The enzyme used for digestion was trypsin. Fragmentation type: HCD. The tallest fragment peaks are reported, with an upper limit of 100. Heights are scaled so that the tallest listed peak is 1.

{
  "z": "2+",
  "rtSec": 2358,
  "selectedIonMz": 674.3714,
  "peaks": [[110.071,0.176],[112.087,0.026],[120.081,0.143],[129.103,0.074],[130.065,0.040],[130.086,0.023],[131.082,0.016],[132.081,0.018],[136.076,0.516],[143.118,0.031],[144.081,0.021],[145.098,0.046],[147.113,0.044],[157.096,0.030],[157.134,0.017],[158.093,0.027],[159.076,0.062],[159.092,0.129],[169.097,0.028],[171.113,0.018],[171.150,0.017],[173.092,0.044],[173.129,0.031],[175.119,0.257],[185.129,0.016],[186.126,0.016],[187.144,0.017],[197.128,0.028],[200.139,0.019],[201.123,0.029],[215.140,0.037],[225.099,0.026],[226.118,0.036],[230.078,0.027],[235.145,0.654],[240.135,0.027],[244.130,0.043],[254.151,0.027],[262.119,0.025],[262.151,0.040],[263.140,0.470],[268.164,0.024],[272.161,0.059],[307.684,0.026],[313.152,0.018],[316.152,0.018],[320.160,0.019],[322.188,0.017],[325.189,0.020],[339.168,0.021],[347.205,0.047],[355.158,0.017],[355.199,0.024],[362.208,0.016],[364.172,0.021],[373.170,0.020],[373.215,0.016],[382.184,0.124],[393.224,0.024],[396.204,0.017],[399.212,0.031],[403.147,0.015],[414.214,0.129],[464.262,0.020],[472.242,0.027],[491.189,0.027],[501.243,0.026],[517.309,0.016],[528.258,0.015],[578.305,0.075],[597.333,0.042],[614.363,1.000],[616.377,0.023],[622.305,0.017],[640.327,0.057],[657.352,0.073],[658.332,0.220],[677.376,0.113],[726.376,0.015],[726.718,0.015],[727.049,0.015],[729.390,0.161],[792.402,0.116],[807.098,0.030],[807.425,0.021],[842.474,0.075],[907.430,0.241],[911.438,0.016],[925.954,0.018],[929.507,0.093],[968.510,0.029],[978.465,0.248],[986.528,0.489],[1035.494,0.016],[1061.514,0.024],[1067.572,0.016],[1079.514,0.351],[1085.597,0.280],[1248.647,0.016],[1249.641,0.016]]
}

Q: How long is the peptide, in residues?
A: Number of residues: 13.

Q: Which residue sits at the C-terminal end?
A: That is arginine (R).

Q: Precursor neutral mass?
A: Result 1346.728 Da; calc: (m/z − 1.00728) × 2.

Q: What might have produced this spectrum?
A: VYVGSLDPAVTAR
Confidence: 0.90
Could also be: none close

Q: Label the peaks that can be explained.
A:
175.119,y1
347.205,y3
517.309,y5
614.363,y6
307.684,y6^2
729.390,y7
842.474,y8
929.507,y9
986.528,y10
1085.597,y11
263.140,b2
362.208,b3
158.093,y1-NH3
597.333,y6-NH3
968.510,y10-H2O
235.145,a2
129.103,int. VG-CO
143.118,int. AV-CO
145.098,int. TA-CO
157.096,int. VG
169.097,int. PA
171.113,int. AV
173.092,int. TA
173.129,int. SL-CO
201.123,int. SL
226.118,int. VGS-H2O
244.130,int. VGS
254.151,int. AVT-H2O
268.164,int. PAV
272.161,int. AVT
316.152,int. SLD
320.160,int. YVG
373.170,int. GSLD
112.087,imm(R-NH3)
136.076,imm(Y)

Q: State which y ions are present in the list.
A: y1, y3, y5, y6, y7, y8, y9, y10 and y11.

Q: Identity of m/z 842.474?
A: The peak at m/z 842.474 comes from y8, that is, the last 8 residues (LDPAVTAR), charge 1+.